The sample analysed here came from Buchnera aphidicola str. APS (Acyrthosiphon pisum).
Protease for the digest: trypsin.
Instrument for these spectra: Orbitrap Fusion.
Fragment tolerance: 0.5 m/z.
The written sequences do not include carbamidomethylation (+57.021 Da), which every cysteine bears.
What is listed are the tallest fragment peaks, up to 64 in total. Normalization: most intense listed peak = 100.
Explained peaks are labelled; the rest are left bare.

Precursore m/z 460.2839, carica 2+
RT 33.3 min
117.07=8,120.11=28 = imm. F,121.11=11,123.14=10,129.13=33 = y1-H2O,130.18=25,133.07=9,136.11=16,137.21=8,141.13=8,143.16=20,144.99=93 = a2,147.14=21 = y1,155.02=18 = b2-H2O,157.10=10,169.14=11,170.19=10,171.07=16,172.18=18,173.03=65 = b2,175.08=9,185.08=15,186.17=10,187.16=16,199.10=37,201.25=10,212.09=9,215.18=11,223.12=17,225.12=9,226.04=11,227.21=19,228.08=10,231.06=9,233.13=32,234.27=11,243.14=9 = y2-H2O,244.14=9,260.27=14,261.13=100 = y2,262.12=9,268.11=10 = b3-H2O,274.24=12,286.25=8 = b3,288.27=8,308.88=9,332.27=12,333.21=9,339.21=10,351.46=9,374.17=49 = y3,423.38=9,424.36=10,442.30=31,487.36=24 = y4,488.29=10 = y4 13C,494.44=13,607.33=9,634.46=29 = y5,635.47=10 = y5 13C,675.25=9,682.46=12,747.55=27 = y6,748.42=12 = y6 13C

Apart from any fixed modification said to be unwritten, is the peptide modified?
Negative.

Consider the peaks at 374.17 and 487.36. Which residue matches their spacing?
Gap: 113.19 | Match: leucine or isoleucine (L/I) | Residue mass: 113.08

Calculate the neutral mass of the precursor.
Multiplying (m/z − 1.00728) by 2 gives a neutral mass of 918.553 Da.

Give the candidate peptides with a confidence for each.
{"TALFLINK": "99%"}

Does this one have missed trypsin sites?
Zero missed sites.